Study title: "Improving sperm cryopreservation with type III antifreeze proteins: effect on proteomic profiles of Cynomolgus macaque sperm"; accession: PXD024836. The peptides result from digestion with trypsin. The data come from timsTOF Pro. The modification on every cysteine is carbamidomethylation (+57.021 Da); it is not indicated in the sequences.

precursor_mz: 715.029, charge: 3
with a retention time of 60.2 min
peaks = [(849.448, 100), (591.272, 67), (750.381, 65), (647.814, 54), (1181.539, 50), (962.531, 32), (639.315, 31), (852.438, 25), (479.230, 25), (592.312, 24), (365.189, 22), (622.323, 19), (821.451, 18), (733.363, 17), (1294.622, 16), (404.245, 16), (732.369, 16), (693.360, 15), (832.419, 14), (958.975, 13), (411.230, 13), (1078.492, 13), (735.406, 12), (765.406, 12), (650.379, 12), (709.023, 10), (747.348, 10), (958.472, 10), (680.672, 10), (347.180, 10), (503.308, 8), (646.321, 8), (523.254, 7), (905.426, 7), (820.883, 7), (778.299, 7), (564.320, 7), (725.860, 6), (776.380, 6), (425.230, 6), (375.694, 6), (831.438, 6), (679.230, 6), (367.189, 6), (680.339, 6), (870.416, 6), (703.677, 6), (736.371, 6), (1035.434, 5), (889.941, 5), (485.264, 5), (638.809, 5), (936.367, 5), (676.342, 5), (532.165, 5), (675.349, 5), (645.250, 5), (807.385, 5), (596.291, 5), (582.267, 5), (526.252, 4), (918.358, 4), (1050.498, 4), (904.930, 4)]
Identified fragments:
y4: 404.245
y5 +V: 503.308
y6 +F: 650.379
y7 +D: 765.406
y8 +S: 852.438
y10 +T(-18.01)D: 1050.498
y11 +M: 1181.539
y11(2+): 591.272
y12 +L: 1294.622
y12(2+): 647.814
y14(2+) +GV: 725.860
y15(2+) +T: 776.380
y17(2+) +NI: 889.941
y18(2+) +H: 958.472
y18(3+): 639.315
b3 +NLH: 365.189
b4 +N: 479.230
b5 +I: 592.312
b6 +T: 693.360
b7 +G: 750.381
b7(2+): 375.694
b8 +V: 849.448
b8(2+): 425.230
b9 +L: 962.531
b12(2+) +MT(-18.01)D: 646.321
b14(2+) +SD: 747.348
b15(2+) +F: 820.883
b16(2+) +V: 870.416
y11-H2O(2+): 582.267
y12-H2O(2+): 638.809
b3-H2O: 347.180
b6-H2O: 675.349
b7-H2O: 732.369
b8-H2O: 831.438
b8-NH3: 832.419
b17-H2O(2+): 904.930
b17-NH3(2+): 905.426
a5: 564.320
a8: 821.451
precursor-H2O(3+): 709.023
y18(2+) isotope: 958.975
Call: NLHNITGVLMT(-18.01)DSDFVSAVK, 0.55; alternatively NLHNITGVLMTD(-18.01)SDFVSAVK, 0.35